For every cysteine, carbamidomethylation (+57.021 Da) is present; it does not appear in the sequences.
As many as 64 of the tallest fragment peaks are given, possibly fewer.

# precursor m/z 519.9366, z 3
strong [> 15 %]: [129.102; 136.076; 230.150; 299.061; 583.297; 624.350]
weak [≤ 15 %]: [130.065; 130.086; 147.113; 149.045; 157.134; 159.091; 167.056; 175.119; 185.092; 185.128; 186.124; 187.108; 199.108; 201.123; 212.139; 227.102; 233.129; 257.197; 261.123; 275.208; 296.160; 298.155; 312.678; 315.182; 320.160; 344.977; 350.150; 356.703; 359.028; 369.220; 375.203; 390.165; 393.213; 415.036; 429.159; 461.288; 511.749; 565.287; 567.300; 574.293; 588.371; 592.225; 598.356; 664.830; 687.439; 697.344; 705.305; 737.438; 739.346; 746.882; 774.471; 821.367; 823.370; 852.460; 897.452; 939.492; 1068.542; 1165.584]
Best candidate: TKYPESDIYWKK (confident, 99%)
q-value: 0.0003 | Neutral mass: 1556.788 Da | Residues whose order the peaks leave open: T1-K2
Peaks accounted for:
y1+ 147.113
y2+ 275.208
y3+ 461.288
y4+ 624.350
y4++ 312.678
y5+ 737.438
y5++ 369.220
y6+ 852.460
y7+ 939.492
y8+ 1068.542
y9+ 1165.584
y9++ 583.297
y10++ 664.830
b2+ 230.150
b3+ 393.213
b7+ 821.367
y1-H2O+ 129.102
y1-NH3+ 130.086
y2-H2O+ 257.197
y9-H2O++ 574.293
b2-H2O+ 212.139
b3-H2O+ 375.203
b11-H2O++ 697.344
int. PE-CO 199.108
int. PE 227.102
int. YP-CO 233.129
int. YP 261.123
int. WK 315.182
int. YW 350.150
int. YPE 390.165
int. PESD 429.159
int. PESDIY 705.305
imm. Y 136.076
imm. W 159.091

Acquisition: Protein cleavage by trypsin. The spectra were recorded on Q Exactive HF.